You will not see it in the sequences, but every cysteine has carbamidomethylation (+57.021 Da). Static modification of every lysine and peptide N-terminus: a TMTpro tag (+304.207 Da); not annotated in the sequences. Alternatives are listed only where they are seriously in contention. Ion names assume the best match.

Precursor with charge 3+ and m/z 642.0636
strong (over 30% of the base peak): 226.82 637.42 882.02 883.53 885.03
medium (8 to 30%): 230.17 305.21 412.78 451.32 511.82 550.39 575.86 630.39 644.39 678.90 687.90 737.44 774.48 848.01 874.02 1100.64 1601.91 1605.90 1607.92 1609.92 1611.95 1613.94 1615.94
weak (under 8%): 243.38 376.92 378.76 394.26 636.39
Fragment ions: 305.21 -> tag ion; 412.78 -> b2^2; 451.32 -> y1; 511.82 -> b4^2; 550.39 -> y2; 575.86 -> b5^2; 636.39 -> parent-NH3^3; 637.42 -> y3; 644.39 -> b6^2; 678.90 -> b7-H2O^2; 687.90 -> b7^2; 737.44 -> b8^2; 774.48 -> y4; 1100.64 -> y7
Proposed sequence: SKPTQHSVK
Conf.: 0.99
PTMs: only the fixed ones
Formula: C67[13C]21H149N17[15N]6O23
Calculated monoisotopic mass: 1923.1723 Da
Precursor error: -1.7 ppm
Precursor neutral mass: 1923.169 Da
Residues whose order the peaks leave open: S1-K2, P3-T4

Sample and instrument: The sample is from Bdellovibrio bacteriovorus HD100. Experimental condition: strain: HD100 and K-12 MG1655; material: cell pellet; genotype: wild type; medium: Ca/HEPES buffer. The sample was digested using trypsin. These spectra were measured on Orbitrap Fusion Lumos.